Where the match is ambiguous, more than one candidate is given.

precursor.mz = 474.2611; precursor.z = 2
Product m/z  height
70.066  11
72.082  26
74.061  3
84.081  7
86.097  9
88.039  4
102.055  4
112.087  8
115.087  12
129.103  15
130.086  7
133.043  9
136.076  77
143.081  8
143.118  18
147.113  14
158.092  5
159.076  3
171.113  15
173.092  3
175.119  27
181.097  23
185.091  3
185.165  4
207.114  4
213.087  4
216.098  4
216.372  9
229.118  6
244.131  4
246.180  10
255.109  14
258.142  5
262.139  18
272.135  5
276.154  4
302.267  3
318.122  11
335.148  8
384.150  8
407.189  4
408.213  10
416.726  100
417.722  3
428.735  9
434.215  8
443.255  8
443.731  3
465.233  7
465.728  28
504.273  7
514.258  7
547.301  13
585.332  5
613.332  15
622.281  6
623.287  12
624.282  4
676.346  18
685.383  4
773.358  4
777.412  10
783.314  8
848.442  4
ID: VASSVSNVGK, 0.98
Mods: none
Theoretical neutral mass: 946.5084 Da
Bonds covered: 5 of 9
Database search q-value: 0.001
Source protein: Uncharacterized protein (Esi_0234_0022, D7FSI5)
Organism: Ectocarpus siliculosus
Stretches of unproven order: S4-V5, S6-G9
Assigned peaks: 147.11 (y1), 504.27 (y5), 777.41 (y8), 848.44 (y9), 171.11 (b2), 258.14 (b3), 129.10 (y1-H2O), 130.09 (y1-NH3), 244.13 (y5-NH3++), 585.33 (y6-H2O), 143.12 (a2), 72.08 (imm(V)), 84.08 (imm(K-NH3))
Another precursor seems to contribute: DRELVC(cam)R/2 at m/z 474.24, with 175.12 (y1), 272.14 (b2), 335.15 (y2), 434.22 (y3), 514.26 (b4), 547.30 (y4), 613.33 (b5), 676.35 (y5), 773.36 (b6)

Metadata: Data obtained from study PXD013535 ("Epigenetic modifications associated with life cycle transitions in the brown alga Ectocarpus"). The biological source of the sample is Ectocarpus siliculosus. Conditions of this sample: strain: Ec32; material: histones from isolated nuclei; extract: acid-extracted histones, SDS-PAGE gel band, protease digest. Protease used: trypsin. Run on Q Exactive HF-X, fragmented with HCD.